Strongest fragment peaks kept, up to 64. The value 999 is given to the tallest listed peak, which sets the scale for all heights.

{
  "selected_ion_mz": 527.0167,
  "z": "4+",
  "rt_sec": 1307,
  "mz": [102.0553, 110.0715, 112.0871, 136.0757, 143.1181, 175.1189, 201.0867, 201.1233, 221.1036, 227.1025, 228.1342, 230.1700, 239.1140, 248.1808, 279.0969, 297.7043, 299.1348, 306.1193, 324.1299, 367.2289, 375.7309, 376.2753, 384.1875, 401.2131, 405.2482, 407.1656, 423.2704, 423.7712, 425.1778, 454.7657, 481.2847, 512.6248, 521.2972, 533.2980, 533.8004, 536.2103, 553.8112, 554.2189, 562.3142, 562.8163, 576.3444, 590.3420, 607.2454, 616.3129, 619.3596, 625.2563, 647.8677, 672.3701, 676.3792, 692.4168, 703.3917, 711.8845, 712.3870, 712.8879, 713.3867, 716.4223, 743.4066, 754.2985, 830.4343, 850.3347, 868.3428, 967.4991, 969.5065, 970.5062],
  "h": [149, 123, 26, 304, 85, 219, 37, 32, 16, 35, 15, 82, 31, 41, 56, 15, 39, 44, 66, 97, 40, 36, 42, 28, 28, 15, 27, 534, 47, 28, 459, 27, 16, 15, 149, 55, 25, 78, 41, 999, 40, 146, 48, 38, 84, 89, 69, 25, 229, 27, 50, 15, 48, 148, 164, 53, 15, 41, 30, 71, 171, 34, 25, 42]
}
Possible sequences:
1) GEHTEAEGGIYDISNK[+229.1629]R - high, 99%
Modifications: a TMT 6/10/11-plex tag on K16
Formula: C86[13C]4H142N25[15N]O32
Mass error: -0.5 ppm
Bonds covered: 12 of 16
From protein: Arginine kinase (Q9NH48)
Protein positions: 313-329
Neutral mass: 2104.038 Da
Matched peaks:
102.0553	imm. E
110.0715	imm. H
112.0871	imm. R-NH3
136.0757	imm. Y
175.1189	y(1)
201.0867	EA internal
201.1233	IS internal
221.1036	HT-H2O internal
228.1342	GGI internal
230.1700	whole tag
239.1140	HT internal
279.0969	YD internal
306.1193	b(3)-H2O
324.1299	b(3)
367.2289	y(4)(2+)
407.1656	b(4)-H2O
423.7712	y(5)(2+)
425.1778	b(4)
481.2847	y(6)(2+)
536.2103	b(5)-H2O
553.8112	y(7)-H2O(2+)
554.2189	b(5)
562.8163	y(7)(2+)
607.2454	b(6)-H2O
619.3596	y(8)(2+)
625.2563	b(6)
647.8677	y(9)(2+)
676.3792	y(10)(2+)
716.4223	y(4)-NH3
754.2985	b(7)
850.3347	b(9)-H2O
868.3428	b(9)

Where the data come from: Organism of origin: Eriocheir sinensis. Sample details: material: androgenic gland. Peptides were generated by digestion with trypsin. Peptides were fragmented with HCD and the spectra were recorded on Q Exactive HF.